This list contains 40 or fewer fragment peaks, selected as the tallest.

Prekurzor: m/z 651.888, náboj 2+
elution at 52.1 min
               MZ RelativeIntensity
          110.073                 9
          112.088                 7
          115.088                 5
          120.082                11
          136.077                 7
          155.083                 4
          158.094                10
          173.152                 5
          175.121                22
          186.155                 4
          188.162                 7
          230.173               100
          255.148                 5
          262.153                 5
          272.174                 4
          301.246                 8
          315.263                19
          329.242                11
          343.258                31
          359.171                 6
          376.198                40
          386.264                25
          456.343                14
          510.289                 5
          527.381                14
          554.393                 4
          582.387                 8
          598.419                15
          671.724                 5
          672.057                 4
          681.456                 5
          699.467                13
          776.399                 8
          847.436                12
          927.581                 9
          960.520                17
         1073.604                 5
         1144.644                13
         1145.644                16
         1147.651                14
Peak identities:
immonium R-NH3 112.088
y1-NH3 158.094
y1 175.121
intact tag 230.173
y2 262.153
a1 315.263
b1 343.258
y3-NH3 359.171
y3 376.198
b2 456.343
b3 527.381
b4 598.419
b5-H2O 681.456
b5 699.467
y7 776.399
y8 847.436
b7 927.581
y9 960.520
Proposed sequence: [TMT6plex]-ILAATIDNSR (99%)
PTMs: a TMT 6/10/11-plex tag on the N-terminus
Elemental formula: C53[13C]4H100N15[15N]O18
Calculated mass: 1301.7506 Da
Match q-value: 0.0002
Protein: Keratin, type I cytoskeletal 15 (Krt15, Q61414)
Neutral mass: 1301.761 Da
Residues whose order the peaks leave open: I6-D7

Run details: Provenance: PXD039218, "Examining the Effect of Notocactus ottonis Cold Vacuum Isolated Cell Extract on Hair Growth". Conditions of this sample: organism: Mus musculus; material: skin; treatment: vehicle (propylene glycol, ethanol, water); time: 1 week; fraction: 4. The protease here was trypsin. How were the spectra acquired? On Q Exactive, using HCD.